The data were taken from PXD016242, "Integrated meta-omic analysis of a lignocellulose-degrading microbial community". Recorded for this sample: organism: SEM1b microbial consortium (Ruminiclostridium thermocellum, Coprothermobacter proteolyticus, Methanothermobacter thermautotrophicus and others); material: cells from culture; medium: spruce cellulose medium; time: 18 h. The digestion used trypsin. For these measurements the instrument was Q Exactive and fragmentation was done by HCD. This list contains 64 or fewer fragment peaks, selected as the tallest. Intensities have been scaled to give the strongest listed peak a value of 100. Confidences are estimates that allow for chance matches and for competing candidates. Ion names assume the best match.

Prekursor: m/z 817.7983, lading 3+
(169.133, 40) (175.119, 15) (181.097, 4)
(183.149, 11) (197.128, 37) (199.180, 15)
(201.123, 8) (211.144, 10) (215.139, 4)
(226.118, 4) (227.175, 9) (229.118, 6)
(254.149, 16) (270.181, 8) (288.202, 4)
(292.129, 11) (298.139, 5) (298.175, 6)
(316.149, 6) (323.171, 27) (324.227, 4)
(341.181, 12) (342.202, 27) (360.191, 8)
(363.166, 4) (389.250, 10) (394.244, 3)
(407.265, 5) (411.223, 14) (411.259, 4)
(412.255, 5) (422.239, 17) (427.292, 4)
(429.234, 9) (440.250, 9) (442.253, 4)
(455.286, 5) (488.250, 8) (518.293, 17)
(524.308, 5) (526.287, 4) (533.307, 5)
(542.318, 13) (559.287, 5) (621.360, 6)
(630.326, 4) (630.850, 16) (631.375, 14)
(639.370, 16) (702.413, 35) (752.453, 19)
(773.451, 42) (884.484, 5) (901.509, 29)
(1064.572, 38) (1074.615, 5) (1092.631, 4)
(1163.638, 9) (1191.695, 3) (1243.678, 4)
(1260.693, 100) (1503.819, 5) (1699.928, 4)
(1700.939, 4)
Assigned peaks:
mz,ion
175.119,y1 +R
288.202,y2 +I
389.250,y3 +T
518.293,y4 +E
631.375,y5 +I
702.413,y6 +A
773.451,y7 +A
901.509,y8 +Q
1064.572,y9 +Y
1163.638,y10 +V
1260.693,y11 +P
630.850,y11 2+
1503.819,y14 +GSV
1699.928,y16 +PV
227.175,b2 +IL
342.202,b3 +D
455.286,b4 +L
542.318,b5 +S
639.370,b6 +P
752.453,b7 +I
1092.631,b11
1191.695,b12 +V
884.484,y8-NH3
442.253,y8-H2O 2+
524.308,b5-H2O
621.360,b6-H2O
1074.615,b11-H2O
199.180,a2
427.292,a4
169.133,int PV-CO
183.149,int PI-CO
197.128,int PV
201.123,int LS
211.144,int PI
215.139,int TI
229.118,int LD
254.149,int PVG
292.129,int YQ
298.139,int DLS-H2O
298.175,int LSP
316.149,int DLS
341.181,int PVGS
360.191,int PVY
363.166,int YQA
407.265,int PIPV
411.259,int LSPI
429.234,int LDLS
440.250,int PVGSV
488.250,int PVYQ
559.287,int PVYQA
630.326,int PVYQAA
1700.939,y16 isotope
Top candidate: ILDLSPIPVGSVPVYQAAIETIR (tentative); ILDISPIPVGSVPVYQAAIETIR (tentative)
The sequence fits with Ile and with Leu.
Observed mass: 2450.373 Da